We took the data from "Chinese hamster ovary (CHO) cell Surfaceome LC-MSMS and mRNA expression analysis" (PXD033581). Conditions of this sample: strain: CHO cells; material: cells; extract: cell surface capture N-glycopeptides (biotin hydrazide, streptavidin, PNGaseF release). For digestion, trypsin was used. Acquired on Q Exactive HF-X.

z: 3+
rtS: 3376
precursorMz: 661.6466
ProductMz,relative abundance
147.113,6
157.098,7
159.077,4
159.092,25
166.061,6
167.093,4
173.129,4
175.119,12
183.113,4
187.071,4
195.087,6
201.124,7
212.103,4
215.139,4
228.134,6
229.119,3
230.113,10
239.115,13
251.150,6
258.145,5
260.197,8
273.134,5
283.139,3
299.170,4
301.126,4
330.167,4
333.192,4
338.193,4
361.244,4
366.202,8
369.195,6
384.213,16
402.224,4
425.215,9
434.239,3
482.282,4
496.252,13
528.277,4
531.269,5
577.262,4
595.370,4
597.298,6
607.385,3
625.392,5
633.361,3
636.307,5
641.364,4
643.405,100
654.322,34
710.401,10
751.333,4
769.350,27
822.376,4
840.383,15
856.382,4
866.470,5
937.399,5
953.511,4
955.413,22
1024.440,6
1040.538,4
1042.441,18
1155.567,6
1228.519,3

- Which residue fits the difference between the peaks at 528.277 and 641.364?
  The peaks are 113.087 apart, matching leucine or isoleucine (L/I) with residue mass 113.084.

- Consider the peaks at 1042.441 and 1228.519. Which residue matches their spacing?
  Gap: 186.078 | Match: tryptophan (W) | Residue mass: 186.079

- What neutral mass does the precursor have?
  1981.918 Da. Working: subtract the proton mass 1.00728 from the m/z, then multiply by 3.

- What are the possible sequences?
  GVTQAALNWSDAN[+0.9840]GTASYR
Chance of being right: 0.99

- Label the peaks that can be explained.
  - y1, 175.12
- y3, 425.22
- y4, 496.25
- y5, 597.30
- y6, 654.32
- y7, 769.35
- y8, 840.38
- y9, 955.41
- y10, 1042.44
- y11, 1228.52
- b2, 157.10
- b3, 258.15
- b6, 528.28
- b7, 641.36
- y6-H2O, 636.31
- y7-H2O, 751.33
- y8-H2O, 822.38
- y9-H2O, 937.40
- y10-H2O, 1024.44
- internal GT, 159.08
- internal VT-CO, 173.13
- internal VT-H2O, 183.11
- internal DA, 187.07
- internal VT, 201.12
- internal TQ-H2O, 212.10
- internal LN, 228.13
- internal TQ, 230.11
- internal ALN, 299.17
- immonium W, 159.09

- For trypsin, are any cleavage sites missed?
  The peptide contains none.

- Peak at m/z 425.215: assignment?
  What appears at m/z 425.215 is y3, namely the last 3 residues (SYR), charge 1+.